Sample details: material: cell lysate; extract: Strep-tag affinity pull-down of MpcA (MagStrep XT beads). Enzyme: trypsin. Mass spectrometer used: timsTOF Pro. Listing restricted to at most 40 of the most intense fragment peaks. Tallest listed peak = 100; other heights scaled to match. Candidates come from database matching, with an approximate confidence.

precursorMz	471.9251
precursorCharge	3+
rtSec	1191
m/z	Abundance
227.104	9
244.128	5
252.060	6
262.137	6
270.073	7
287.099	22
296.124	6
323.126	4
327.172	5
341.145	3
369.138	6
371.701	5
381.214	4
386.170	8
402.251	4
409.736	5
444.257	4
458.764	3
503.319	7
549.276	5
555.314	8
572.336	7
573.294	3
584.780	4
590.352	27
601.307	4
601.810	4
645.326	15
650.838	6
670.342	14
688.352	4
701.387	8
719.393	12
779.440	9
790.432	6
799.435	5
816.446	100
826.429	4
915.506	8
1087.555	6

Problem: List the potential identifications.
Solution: IVNGDVPESLKDK
Confidence: 99%
Could also be: none

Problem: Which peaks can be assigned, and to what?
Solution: 227.10 int(PE) | 244.13 y2-H2O+ | 262.14 y2+ | 287.10 int(NGD) | 503.32 y4+ | 555.31 int(PESLK) | 572.34 y5-H2O+ | 590.35 y5+ | 601.31 y11++ | 601.81 y11++ M+1 | 650.84 y12++ | 670.34 int(PESLKD) | 701.39 y6-H2O+ | 719.39 y6+ | 816.45 y7+ | 915.51 y8+ | 1087.56 y10+

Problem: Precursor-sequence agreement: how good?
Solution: m/z calculated: 471.9243. Resulting error: +1.7 ppm.

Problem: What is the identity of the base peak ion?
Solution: Ion y7+ is the peak at m/z 816.446: the last 7 residues (PESLKDK), charge 1+.

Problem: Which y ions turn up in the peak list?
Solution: y2, y4, y5, y6, y7, y8, y10, y11 and y12.